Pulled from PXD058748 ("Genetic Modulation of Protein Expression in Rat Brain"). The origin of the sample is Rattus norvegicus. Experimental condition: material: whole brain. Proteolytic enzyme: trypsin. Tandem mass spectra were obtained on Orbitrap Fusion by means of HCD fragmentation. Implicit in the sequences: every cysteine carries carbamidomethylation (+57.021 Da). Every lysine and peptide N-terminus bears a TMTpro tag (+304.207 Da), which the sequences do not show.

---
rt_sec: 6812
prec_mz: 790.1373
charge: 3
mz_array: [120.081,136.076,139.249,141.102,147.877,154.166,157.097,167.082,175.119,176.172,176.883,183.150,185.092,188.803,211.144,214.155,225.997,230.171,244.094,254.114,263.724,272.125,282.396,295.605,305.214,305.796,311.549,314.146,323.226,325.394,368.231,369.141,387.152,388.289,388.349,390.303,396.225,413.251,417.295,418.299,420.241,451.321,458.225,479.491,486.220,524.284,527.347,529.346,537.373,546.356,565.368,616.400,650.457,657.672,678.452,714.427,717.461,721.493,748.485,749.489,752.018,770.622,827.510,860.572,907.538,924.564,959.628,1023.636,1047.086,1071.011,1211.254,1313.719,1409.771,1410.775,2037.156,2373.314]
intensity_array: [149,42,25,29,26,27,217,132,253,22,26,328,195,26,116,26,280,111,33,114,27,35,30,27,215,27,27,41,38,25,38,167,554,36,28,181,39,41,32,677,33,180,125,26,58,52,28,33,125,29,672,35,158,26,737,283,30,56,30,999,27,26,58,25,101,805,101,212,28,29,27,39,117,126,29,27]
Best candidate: LFLAPLPSSDVPLGQQLLR
Conf.: 0.99
Theoretical neutral mass: 2367.3851 Da | Error: +2.1 ppm | Matched intensity: 80% | Measured neutral mass: 2367.390 Da | Stretches of unproven order: P5-L6, P7-D10, G14-Q15, Q16-L18
Assignments: {"120.081": "Imm-F", "157.097": "internal PS-CO", "167.082": "internal PS-H2O", "175.119": "y1", "183.150": "internal PL-CO", "185.092": "internal PS", "211.144": "internal PL", "254.114": "internal PSS-H2O", "272.125": "internal PSS", "305.214": "cleaved tag", "314.146": "internal GQQ", "387.152": "internal PSSD", "390.303": "a1", "396.225": "internal PLGQ", "418.299": "b1", "486.220": "internal PSSDV", "524.284": "internal PLGQQ", "529.346": "y4", "537.373": "a2", "565.368": "b2", "650.457": "a3", "678.452": "b3", "714.427": "y6", "721.493": "a4", "749.489": "b4", "827.510": "y7", "907.538": "y8-NH3", "924.564": "y8", "959.628": "b6", "1023.636": "y9", "1409.771": "y13", "1410.775": "y13 isotope"}